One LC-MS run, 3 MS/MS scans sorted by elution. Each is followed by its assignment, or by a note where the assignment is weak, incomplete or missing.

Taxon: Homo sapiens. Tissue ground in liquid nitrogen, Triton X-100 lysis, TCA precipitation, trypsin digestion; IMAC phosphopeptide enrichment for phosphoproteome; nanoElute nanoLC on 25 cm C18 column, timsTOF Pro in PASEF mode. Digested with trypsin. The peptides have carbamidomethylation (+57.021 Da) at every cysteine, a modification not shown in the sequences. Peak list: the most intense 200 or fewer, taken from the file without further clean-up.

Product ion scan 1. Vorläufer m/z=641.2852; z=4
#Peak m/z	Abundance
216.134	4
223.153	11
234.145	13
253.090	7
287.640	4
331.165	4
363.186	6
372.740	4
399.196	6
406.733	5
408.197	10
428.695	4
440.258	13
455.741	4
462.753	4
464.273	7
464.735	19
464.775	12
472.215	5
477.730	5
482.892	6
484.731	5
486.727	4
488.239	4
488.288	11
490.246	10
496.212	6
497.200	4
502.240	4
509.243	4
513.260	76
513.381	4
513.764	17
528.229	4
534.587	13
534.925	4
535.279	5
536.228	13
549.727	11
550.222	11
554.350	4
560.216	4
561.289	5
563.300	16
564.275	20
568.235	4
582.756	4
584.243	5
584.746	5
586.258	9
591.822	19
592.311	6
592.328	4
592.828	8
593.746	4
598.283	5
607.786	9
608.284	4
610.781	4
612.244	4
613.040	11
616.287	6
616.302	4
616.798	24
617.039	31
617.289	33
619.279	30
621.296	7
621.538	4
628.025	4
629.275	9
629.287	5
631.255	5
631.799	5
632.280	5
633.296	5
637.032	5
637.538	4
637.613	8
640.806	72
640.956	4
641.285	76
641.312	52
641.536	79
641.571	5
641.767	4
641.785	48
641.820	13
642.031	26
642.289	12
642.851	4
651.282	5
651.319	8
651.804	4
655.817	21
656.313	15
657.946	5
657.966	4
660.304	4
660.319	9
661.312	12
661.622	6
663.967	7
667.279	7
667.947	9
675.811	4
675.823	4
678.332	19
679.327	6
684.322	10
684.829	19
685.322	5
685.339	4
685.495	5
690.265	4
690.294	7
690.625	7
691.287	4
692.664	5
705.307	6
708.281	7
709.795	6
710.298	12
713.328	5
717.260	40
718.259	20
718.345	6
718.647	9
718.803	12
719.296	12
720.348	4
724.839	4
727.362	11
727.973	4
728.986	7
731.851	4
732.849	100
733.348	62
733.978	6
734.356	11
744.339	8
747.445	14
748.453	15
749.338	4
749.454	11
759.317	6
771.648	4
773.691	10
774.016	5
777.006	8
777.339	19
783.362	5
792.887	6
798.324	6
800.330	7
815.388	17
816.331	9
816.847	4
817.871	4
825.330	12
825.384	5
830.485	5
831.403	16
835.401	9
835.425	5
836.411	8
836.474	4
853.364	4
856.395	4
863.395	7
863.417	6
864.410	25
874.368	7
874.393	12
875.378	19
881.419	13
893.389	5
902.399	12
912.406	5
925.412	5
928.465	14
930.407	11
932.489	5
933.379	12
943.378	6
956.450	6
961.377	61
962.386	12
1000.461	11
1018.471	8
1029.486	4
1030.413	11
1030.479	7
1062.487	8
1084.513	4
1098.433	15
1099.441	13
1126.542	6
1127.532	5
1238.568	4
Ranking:
  RTS(ph)YEPFHPGPSPVDHDSLESK (moderate, 70%)
  RT(ph)SYEPFHPGPSPVDHDSLESK (very weak, 25%)
Same sequence; the site is what is uncertain.
Identified fragments, taking the likeliest candidate:
mz,ion
732.849,y14++
641.536,parent++++ iso1
641.285,parent++++
733.348,y14++ iso1
961.377,b7
641.785,parent++++ iso2
717.260,b5
619.279,b5-H3PO4
642.031,parent++++ iso3
616.798,parent-H3PO4++++
655.817,y12++
718.259,b5 iso1
777.339,b20+++ iso1
678.332,y6
815.388,y7
563.300,y5
1098.433,b8
656.313,y12++ iso1
534.587,y15+++
1099.441,b8 iso1
234.145,y2
661.312,y6-NH3
933.379,a7
718.803,b12++
710.298,b12-NH3++
962.386,b7 iso1
930.407,y8
549.727,b8++
1000.461,b8-H3PO4
490.246,b4-H3PO4
684.322,y13++
408.197,y7++
660.319,y6-H2O
777.006,b20+++
253.090,int. DH
863.395,b7-H3PO4
667.279,b17+++
874.368,b15++
709.795,b12-H2O++
718.345,b13-H3PO4++
363.186,y3
399.196,y7-H2O++
733.978,b19+++
1126.542,y10
943.378,b7-H2O
912.406,y8-H2O
825.384,b15-H3PO4++
637.032,parent-NH3++++
713.328,y19+++
633.296,int. PSPVDH
598.283,y11-H2O++
534.925,y15+++ iso1
816.847,b14++
1029.486,y9
675.811,y13-NH3++
216.134,y2-H2O

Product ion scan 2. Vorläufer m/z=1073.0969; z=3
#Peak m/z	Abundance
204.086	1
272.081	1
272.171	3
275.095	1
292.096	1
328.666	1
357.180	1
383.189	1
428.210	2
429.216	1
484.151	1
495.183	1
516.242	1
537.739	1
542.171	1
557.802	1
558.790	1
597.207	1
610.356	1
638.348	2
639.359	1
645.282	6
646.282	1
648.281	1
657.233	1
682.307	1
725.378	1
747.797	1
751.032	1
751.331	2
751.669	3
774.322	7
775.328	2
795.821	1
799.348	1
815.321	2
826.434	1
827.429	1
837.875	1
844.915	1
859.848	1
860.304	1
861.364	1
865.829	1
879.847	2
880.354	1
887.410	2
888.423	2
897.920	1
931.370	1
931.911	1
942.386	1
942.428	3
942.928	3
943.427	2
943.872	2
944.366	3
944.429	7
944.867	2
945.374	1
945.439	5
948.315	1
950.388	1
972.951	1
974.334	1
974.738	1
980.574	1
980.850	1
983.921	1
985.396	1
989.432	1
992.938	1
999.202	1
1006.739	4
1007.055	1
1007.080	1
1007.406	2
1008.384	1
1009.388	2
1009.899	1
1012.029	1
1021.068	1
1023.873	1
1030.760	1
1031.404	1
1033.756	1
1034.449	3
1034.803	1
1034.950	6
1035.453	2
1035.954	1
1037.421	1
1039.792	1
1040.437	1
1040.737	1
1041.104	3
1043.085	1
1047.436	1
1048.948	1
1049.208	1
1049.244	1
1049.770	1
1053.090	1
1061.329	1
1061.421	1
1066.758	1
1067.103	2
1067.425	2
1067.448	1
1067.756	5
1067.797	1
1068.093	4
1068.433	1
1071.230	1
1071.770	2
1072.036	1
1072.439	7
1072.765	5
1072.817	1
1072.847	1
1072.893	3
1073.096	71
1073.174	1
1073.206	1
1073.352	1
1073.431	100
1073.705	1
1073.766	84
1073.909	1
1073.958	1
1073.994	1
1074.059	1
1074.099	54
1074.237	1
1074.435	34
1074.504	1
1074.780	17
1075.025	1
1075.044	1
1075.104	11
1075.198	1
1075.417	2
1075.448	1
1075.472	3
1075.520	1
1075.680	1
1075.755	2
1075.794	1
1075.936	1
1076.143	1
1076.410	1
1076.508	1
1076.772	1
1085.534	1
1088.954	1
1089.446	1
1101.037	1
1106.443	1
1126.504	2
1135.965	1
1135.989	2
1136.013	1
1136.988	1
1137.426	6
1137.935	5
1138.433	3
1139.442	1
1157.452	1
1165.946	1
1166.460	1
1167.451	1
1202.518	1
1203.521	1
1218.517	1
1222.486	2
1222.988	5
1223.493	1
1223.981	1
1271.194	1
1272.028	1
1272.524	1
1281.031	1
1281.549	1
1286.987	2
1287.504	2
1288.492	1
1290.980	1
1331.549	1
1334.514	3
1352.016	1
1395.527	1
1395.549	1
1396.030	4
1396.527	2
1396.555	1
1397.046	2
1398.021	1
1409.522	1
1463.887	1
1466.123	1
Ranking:
  AEVGAPLS(ph)PDHSEEEEEEEEGLEEDEPR (weak, 50%)
  AEVGAPLSPDHS(ph)EEEEEEEEGLEEDEPR (weak, 40%)
Same sequence; the site is what is uncertain.
Identified fragments, taking the likeliest candidate:
mz,ion
1073.096,parent+++
774.322,y6
944.429,y8
645.282,y5
1137.426,b20++
1137.935,b20++ iso1
945.439,y8 iso1
1222.988,b22++ iso1
272.171,y2
1138.433,b20++ iso2
944.366,b17++ iso1
943.872,b17++
1222.486,b22++
428.210,b5
1067.103,parent-H2O+++
775.328,y6 iso1
638.348,b7
887.410,y7
944.867,b17++ iso2
1286.987,b23++
859.848,y14++
1223.493,b22++ iso2
1395.549,y23++
1008.384,b18++
516.242,y4
1203.521,y10 iso1
646.282,y5 iso1
945.374,b17++ iso3
1040.437,parent-H3PO4+++
1165.946,b21++
1023.873,y17-NH3++
429.216,b5 iso1
1202.518,y10
610.356,a7
357.180,b4
1331.549,y11

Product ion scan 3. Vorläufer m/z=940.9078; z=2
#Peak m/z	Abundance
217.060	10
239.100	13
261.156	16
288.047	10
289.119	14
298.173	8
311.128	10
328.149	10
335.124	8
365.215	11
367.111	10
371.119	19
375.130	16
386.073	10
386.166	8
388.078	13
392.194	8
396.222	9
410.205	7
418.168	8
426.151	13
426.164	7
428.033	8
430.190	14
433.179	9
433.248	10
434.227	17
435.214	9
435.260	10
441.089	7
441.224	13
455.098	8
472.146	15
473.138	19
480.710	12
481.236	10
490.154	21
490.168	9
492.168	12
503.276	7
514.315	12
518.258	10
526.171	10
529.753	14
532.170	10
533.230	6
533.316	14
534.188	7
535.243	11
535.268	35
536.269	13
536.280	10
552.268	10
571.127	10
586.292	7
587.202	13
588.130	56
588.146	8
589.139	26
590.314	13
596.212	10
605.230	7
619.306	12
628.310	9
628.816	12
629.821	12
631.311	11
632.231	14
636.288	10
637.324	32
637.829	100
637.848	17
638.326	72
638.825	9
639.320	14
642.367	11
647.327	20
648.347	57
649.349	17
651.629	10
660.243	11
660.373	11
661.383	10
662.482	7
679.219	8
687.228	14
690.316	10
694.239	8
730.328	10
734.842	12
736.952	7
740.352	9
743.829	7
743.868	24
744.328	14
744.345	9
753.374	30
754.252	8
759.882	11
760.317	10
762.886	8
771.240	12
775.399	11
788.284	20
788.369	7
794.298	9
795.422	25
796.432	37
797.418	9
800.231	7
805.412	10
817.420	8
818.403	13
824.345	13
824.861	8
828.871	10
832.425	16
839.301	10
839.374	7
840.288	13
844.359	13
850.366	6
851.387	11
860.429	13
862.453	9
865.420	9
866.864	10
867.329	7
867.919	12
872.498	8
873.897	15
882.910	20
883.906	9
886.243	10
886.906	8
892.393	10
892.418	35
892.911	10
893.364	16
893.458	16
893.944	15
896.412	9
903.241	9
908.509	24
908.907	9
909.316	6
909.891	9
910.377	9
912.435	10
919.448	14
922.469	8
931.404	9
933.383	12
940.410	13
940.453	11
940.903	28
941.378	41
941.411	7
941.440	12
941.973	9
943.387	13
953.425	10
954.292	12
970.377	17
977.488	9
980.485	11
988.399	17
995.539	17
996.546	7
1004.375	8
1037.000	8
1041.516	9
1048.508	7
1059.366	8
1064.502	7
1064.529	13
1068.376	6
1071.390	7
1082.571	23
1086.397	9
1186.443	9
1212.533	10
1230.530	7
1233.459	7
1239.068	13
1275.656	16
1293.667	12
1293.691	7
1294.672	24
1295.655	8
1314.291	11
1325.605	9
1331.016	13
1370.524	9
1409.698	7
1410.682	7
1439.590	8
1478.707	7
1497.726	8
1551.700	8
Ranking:
  M(ox)S(ph)ASDPNSSIFLTDTAK (weak, 50%)
  M(ox)SAS(ph)DPNSSIFLTDTAK (weak, 50%)
Same sequence; the site is what is uncertain.
Identified fragments, taking the likeliest candidate:
mz,ion
648.347,y6
588.130,b5
535.268,y5
940.903,parent++
795.422,y7
908.509,y8
1082.571,y10
490.154,b5-H3PO4
647.327,y12++
788.284,b8-H3PO4
995.539,y9
434.227,y4
649.349,y6 iso1
988.399,b10-H3PO4
375.130,b4-H3PO4
1275.656,y12-H2O
818.403,y16-H3PO4++
536.269,y5 iso1
587.202,b6-H3PO4
1293.667,y12
217.060,b2-H3PO4
386.073,b3
908.907,parent-CH4SO++
1086.397,b10
455.098,b4-H2O
386.166,int. PNSS
941.411,parent++ iso1
1478.707,y14-NH3
996.546,y9 iso1
1233.459,b11
1068.376,b10-H2O